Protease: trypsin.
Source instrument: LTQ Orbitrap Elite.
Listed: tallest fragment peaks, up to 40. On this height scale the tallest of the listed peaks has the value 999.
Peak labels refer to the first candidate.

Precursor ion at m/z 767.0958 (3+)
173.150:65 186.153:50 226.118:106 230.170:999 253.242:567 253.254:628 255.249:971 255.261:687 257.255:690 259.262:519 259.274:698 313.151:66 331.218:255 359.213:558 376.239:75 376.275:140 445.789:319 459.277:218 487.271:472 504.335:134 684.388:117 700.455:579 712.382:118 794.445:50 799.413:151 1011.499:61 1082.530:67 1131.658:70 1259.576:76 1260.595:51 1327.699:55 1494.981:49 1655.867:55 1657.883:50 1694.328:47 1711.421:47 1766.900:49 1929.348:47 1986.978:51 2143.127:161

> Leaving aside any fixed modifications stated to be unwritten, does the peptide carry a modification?
Yes, it carries a TMT 6/10/11-plex tag on the N-terminus, carbamidomethylation on C9, a TMT 6/10/11-plex tag on K10 and a TMT 6/10/11-plex tag on K14.

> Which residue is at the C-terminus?
Lysine, symbol K.

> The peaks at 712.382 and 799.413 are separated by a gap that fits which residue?
A residue mass of 87.032, that of serine (S), matches the observed gap of 87.031.

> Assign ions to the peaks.
230.170 cleaved tag, 313.151 int(PQS), 331.218 a1, 359.213 b1, 376.275 y1, 459.277 a2, 487.271 b2, 504.335 y2, 684.388 a4, 700.455 y4, 712.382 b4, 794.445 y10 2+, 799.413 b5, 1011.499 b7, 1082.530 b8

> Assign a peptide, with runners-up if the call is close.
[+229.1629]-EQPQSPDAC[+57.0215]K[+229.1629]PVQK[+229.1629], firm

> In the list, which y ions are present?
y1, y2, y4 and y10.

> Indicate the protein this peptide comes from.
Vitellogenin (MGAL_10B083961, A0A8B6F3S5), residues 2450 to 2463.

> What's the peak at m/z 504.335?
The identity of the m/z 504.335 peak is y2: the last 2 residues (QK), charge 1+.

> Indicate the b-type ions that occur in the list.
b1, b2, b4, b5, b7 and b8.